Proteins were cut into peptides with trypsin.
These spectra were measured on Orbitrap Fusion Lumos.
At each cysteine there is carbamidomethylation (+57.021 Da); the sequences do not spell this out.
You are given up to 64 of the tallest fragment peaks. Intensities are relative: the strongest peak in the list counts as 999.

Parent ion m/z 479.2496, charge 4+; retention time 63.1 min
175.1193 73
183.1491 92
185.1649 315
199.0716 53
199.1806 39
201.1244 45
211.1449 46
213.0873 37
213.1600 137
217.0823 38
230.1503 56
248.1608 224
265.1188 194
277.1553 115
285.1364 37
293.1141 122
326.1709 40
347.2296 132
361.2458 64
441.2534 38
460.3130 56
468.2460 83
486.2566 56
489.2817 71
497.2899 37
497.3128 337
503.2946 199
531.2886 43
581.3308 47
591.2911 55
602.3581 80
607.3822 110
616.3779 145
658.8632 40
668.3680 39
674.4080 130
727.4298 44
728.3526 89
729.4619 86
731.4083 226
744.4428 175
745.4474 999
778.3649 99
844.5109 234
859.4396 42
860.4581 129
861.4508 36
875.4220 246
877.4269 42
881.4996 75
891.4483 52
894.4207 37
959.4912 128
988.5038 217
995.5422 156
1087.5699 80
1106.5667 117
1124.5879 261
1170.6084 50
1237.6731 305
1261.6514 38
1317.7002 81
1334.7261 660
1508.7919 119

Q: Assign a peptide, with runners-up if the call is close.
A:
* LYESSPLENHHFIVTK, 99%

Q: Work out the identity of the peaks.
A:
y2: 248.16
y3: 347.23
y4: 460.31
y5: 607.38
y6: 744.44
y7: 881.50
y7^2: 441.25
y8: 995.54
y9: 1124.59
y10: 1237.67
y11: 1334.73
y13: 1508.79
b2: 277.16
y2-H2O: 230.15
y9-H2O: 1106.57
y11-NH3: 1317.70
y11-H2O^2: 658.86
internal-HFIV: 497.29
internal-PLENH: 591.29
internal-PLENHH: 728.35
Apparently also in the isolation window: IVAALETIK, 2+, precursor 479.30. Ions: b2 213.16, y3 361.25, y6 674.41, y7 745.45, y8 844.51